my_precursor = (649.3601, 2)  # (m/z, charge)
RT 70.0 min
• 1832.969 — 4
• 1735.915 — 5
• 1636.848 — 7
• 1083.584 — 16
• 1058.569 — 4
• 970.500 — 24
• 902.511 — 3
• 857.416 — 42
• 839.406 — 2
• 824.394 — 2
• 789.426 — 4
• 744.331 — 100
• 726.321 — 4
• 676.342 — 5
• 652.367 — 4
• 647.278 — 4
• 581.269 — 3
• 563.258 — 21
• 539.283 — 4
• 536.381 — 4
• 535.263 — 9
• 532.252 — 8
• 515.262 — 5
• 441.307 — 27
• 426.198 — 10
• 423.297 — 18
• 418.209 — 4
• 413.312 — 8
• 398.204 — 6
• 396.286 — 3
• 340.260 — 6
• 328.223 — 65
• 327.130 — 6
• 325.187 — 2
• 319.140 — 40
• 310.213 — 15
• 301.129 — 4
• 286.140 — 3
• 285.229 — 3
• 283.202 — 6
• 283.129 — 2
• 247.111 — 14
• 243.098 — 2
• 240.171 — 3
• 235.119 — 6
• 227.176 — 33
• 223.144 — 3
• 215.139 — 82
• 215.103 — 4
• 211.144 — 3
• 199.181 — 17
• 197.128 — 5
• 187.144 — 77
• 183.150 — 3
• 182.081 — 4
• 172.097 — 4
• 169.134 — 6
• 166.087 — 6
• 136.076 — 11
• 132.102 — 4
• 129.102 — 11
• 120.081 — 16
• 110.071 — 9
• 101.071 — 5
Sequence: TIILLPDNVHY (prob. 0.99)
Molecular formula: C61H96N14O17 | Calculated monoisotopic mass: 1296.7078 Da | Mass error: -1.6 ppm | Matched intensity: 80% | Taxon: Homo sapiens
Fragment annotation: 744.33 is y6; 215.14 is b2; 187.14 is a2; 328.22 is b3; 857.42 is y7; 319.14 is y2; 227.18 is int II; 441.31 is b4; 970.50 is y8; 563.26 is int PDNVH; 423.30 is b4-H2O; 199.18 is int II-CO; 1083.58 is y9; 310.21 is b3-H2O; 136.08 is imm Y; 426.20 is int PDNV; 110.07 is imm H; 413.31 is a4; 532.25 is y4; 340.26 is int IIL; 327.13 is int PDN; 197.13 is b2-H2O; 726.32 is y6-H2O; 182.08 is y1; 418.21 is y3; 301.13 is y2-H2O; 536.38 is b5-H2O; 647.28 is y5; 211.14 is int LP; 183.15 is int LP-CO; 839.41 is y7-H2O

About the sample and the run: Species listed for the study: Homo sapiens and Human immunodeficiency virus 1. HLA class I-peptide complexes immunoprecipitated with W6/32 from infected cells, acid-eluted, RP-HPLC pre-fractionated into odd/even pools; nanoLC C18 60 min gradient, Q Exactive HF-X DDA, HCD. Sample conditions: strain: CD4.221-C*12:02; material: B lymphoblastoid cells; treatment: HIV-1 NL4-3 PolV472A infection; genotype: virus Pol V472A mutant; time: 3 days post infection; extract: HLA class I peptides (W6/32 immunoprecipitation); fraction: even fraction pool. A protease was not used on the sample before the peptides were measured.